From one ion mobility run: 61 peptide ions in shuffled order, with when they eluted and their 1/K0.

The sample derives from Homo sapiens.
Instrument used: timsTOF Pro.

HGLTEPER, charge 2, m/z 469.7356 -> 1/K0 0.810, RT 12.5 min
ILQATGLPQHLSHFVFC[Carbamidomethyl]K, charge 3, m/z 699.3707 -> 1/K0 0.961, RT 67.1 min
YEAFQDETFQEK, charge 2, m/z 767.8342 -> 1/K0 1.026, RT 46.2 min
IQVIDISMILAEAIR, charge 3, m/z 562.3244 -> 1/K0 0.879, RT 108.7 min
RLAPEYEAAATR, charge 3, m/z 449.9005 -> 1/K0 0.778, RT 28.1 min
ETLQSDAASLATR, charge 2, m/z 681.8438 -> 1/K0 0.960, RT 44.6 min
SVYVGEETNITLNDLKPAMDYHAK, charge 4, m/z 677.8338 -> 1/K0 0.936, RT 65.9 min
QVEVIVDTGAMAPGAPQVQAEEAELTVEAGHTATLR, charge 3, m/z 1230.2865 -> 1/K0 1.200, RT 83.4 min
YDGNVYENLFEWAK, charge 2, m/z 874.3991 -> 1/K0 1.097, RT 88.8 min
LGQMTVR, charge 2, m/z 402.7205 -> 1/K0 0.762, RT 25.0 min
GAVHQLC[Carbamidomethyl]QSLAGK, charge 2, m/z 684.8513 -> 1/K0 0.977, RT 30.6 min
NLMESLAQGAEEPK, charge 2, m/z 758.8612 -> 1/K0 1.014, RT 58.8 min
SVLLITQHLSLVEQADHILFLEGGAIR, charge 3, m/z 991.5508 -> 1/K0 1.161, RT 102.0 min
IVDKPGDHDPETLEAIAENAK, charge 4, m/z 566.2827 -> 1/K0 0.875, RT 49.8 min
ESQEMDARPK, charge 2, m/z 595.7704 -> 1/K0 0.877, RT 11.0 min
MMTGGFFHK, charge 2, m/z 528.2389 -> 1/K0 0.867, RT 38.2 min
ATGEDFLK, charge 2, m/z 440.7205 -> 1/K0 0.801, RT 34.9 min
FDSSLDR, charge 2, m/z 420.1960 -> 1/K0 0.768, RT 26.0 min
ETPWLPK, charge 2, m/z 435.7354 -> 1/K0 0.777, RT 44.8 min
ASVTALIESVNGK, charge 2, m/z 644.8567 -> 1/K0 0.970, RT 62.5 min
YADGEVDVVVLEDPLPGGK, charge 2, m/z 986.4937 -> 1/K0 1.141, RT 78.6 min
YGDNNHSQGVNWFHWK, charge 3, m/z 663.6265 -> 1/K0 0.930, RT 52.1 min
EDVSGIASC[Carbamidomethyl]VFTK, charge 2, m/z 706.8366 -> 1/K0 0.982, RT 60.9 min
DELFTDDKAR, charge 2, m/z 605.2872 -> 1/K0 0.925, RT 30.7 min
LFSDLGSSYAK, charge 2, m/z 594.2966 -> 1/K0 0.926, RT 49.8 min
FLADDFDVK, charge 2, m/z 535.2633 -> 1/K0 0.867, RT 58.1 min
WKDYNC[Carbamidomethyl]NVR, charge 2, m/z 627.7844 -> 1/K0 0.933, RT 23.0 min
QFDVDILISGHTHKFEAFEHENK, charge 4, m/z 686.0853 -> 1/K0 0.920, RT 62.3 min
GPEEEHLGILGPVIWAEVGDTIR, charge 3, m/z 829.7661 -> 1/K0 0.948, RT 98.2 min
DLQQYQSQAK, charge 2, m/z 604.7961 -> 1/K0 0.900, RT 26.2 min
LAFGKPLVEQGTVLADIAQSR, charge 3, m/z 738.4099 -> 1/K0 0.925, RT 77.8 min
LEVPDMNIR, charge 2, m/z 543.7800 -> 1/K0 0.867, RT 56.7 min
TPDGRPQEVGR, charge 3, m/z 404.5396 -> 1/K0 0.783, RT 15.9 min
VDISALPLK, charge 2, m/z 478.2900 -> 1/K0 0.815, RT 59.4 min
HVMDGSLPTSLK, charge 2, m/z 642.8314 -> 1/K0 0.950, RT 41.9 min
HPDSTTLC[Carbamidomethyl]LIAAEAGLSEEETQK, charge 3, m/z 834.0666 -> 1/K0 0.972, RT 83.2 min
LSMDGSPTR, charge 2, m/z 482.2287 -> 1/K0 0.811, RT 26.2 min
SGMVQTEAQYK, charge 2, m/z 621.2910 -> 1/K0 0.930, RT 27.5 min
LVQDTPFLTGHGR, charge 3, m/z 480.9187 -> 1/K0 0.790, RT 42.7 min
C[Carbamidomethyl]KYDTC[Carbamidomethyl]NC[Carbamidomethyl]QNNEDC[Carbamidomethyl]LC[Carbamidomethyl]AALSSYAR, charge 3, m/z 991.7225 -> 1/K0 1.008, RT 57.7 min
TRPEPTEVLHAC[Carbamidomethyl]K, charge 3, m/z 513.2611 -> 1/K0 0.841, RT 27.3 min
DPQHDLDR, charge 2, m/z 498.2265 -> 1/K0 0.824, RT 15.8 min
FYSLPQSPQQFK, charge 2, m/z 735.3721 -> 1/K0 1.001, RT 57.1 min
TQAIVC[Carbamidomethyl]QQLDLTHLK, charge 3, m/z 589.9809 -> 1/K0 0.859, RT 57.6 min
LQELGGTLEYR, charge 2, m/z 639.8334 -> 1/K0 0.968, RT 48.8 min
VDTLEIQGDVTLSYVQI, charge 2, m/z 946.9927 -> 1/K0 1.152, RT 97.6 min
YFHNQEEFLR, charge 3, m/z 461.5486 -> 1/K0 0.790, RT 38.9 min
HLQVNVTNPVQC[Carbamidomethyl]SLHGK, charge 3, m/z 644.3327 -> 1/K0 0.909, RT 41.8 min
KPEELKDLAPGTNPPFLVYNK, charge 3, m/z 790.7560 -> 1/K0 0.950, RT 63.5 min
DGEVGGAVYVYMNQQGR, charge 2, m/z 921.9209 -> 1/K0 1.092, RT 59.3 min
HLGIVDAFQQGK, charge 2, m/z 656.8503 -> 1/K0 0.962, RT 49.3 min
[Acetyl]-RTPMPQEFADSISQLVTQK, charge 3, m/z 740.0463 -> 1/K0 1.031, RT 63.7 min
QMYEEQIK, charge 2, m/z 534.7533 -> 1/K0 0.876, RT 29.0 min
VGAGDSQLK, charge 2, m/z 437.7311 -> 1/K0 0.787, RT 16.7 min
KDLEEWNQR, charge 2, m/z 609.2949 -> 1/K0 0.912, RT 26.5 min
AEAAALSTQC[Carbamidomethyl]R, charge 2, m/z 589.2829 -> 1/K0 0.889, RT 22.8 min
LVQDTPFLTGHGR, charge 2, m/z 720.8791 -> 1/K0 1.003, RT 42.8 min
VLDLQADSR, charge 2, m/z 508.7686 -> 1/K0 0.852, RT 35.2 min
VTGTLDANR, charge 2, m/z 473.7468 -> 1/K0 0.822, RT 18.8 min
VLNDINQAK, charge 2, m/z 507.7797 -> 1/K0 0.847, RT 25.6 min
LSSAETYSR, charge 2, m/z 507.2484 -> 1/K0 0.843, RT 19.6 min